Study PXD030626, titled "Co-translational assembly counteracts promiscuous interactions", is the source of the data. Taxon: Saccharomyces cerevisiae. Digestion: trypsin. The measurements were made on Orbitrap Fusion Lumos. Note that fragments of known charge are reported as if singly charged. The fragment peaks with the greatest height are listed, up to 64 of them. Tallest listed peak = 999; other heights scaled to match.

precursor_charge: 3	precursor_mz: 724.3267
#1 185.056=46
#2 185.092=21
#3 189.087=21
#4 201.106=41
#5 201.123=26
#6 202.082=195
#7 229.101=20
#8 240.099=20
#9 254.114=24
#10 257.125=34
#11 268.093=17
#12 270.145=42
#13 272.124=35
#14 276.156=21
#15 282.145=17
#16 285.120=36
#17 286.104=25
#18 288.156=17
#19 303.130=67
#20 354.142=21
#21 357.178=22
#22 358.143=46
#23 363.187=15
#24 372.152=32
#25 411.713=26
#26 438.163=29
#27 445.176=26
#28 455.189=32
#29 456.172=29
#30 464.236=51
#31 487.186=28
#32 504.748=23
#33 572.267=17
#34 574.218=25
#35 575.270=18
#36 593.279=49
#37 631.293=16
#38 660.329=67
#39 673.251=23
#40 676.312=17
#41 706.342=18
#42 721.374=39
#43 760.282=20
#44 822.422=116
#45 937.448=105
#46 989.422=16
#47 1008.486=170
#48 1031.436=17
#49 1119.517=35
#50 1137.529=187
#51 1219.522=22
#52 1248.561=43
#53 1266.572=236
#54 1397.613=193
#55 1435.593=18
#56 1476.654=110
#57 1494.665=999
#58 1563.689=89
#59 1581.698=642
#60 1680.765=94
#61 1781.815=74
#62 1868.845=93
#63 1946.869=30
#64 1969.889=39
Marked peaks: {"185.056": "b2-17", "185.092": "int. SP", "189.087": "int. TS", "201.106": "int. PM-28", "201.123": "int. TV", "202.082": "b2", "229.101": "int. PM", "270.145": "int. STV-18", "276.156": "y2", "285.120": "b3-18", "286.104": "b3-17", "288.156": "int. STV", "303.130": "b3", "358.143": "int. PME", "363.187": "y3", "372.152": "b4-18", "411.713": "y7(2+)", "445.176": "int. SPME", "464.236": "y4", "487.186": "int. PMEE", "504.748": "y9(2+)", "572.267": "b6-18", "575.270": "y5-18", "593.279": "y5", "673.251": "int. PMEEAD", "721.374": "y6", "822.422": "y7", "937.448": "y8", "1008.486": "y9", "1119.517": "y10-18", "1137.529": "y10", "1248.561": "y11-18", "1266.572": "y11", "1397.613": "y12", "1476.654": "y13-18", "1494.665": "y13", "1563.689": "y14-18", "1581.698": "y14", "1680.765": "y15", "1781.815": "y16", "1868.845": "y17", "1969.889": "y18"}
Candidates:
1) SNTSTVSPMEEADTKETSEK 99%
PTMs: none | Chemical formula: C86H143N23O40S | Precursor error: -0.0 ppm | Bonds covered: 17 of 19 | From protein: Nucleoporin NUP159 (NUP159, P40477) | Location: 883-902 | Protein's organism: Saccharomyces cerevisiae | Neutral mass: 2169.958 Da | Order taken from the database: S1-N2, E19-K20